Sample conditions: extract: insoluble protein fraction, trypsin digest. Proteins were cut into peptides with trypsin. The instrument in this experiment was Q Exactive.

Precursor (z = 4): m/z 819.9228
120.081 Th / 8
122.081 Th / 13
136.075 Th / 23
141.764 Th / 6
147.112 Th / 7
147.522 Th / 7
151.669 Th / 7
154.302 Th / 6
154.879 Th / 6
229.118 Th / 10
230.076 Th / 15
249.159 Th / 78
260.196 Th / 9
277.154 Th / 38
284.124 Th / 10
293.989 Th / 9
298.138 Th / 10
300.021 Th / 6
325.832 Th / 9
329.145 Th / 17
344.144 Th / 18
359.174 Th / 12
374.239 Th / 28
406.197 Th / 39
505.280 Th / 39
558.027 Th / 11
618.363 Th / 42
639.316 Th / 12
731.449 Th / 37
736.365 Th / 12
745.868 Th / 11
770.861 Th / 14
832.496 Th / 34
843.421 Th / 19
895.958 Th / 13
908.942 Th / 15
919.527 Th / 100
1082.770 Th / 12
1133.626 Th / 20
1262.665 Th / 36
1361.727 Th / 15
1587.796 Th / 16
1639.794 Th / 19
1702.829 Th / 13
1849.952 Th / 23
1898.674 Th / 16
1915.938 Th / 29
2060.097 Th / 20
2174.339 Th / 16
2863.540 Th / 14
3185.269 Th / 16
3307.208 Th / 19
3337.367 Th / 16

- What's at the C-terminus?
  K = lysine.

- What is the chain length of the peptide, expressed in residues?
  29 residues in total.

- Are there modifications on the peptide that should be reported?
  No, none to report.

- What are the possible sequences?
  YIEIEGVLHEFSAVDNVVEDVSTIIMNIK (confidence 0.99)

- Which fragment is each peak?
  147.112  y1
260.196  y2
374.239  y3
505.280  y4
618.363  y5
731.449  y6
832.496  y7
919.527  y8
1133.626  y10
1262.665  y11
1361.727  y12
277.154  b2
406.197  b3
1587.796  b14
1702.829  b15
908.942  b16^2+
1915.938  b17
249.159  a2
229.118  internal VE
230.076  internal DN
329.145  internal VDN
344.144  internal VED
359.174  internal IMN
120.081  immonium F
136.075  immonium Y